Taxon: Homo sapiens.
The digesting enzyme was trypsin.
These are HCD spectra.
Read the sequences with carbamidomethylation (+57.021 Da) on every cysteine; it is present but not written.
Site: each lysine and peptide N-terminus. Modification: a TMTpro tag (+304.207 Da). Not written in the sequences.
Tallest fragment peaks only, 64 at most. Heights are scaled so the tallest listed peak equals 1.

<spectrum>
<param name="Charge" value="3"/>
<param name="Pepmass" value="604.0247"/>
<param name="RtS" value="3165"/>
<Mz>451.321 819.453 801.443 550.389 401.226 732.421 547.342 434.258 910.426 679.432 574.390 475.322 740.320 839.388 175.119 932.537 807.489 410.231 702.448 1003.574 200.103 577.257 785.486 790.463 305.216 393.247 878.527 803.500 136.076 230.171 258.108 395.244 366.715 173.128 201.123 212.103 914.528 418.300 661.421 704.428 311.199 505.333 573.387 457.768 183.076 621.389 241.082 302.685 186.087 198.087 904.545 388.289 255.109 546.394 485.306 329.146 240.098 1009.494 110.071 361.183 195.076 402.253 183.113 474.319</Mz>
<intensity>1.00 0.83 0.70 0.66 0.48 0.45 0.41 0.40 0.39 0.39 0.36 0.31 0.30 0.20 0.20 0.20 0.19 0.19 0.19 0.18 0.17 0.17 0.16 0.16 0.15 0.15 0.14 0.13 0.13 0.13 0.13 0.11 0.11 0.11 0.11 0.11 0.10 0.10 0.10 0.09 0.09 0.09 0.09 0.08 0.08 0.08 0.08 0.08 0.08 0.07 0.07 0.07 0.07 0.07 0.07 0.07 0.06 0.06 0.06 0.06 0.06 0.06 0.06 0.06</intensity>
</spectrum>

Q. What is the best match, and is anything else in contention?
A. ELGQSLAQEVK
Est. probability: 99%
Other contenders: none close

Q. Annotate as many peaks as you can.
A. [(173.128, "internal-SL-CO"), (183.113, "internal-SL-H2O"), (186.087, "internal-GQ"), (200.103, "internal-AQ"), (201.123, "internal-SL"), (240.098, "internal-QE-H2O"), (258.108, "internal-QE"), (305.216, "cleaved tag"), (329.146, "internal-AQE"), (395.244, "y4-H2O^2"), (434.258, "b1"), (451.321, "y1"), (547.342, "b2"), (550.389, "y2"), (661.421, "y3-H2O"), (679.432, "y3"), (704.428, "a4"), (732.421, "b4"), (790.463, "y4-NH3"), (801.443, "b5-H2O"), (807.489, "y4"), (819.453, "b5"), (878.527, "y5"), (904.545, "a6"), (914.528, "b6-H2O"), (932.537, "b6"), (1003.574, "b7")]

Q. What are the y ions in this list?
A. y1, y2, y3, y4 and y5.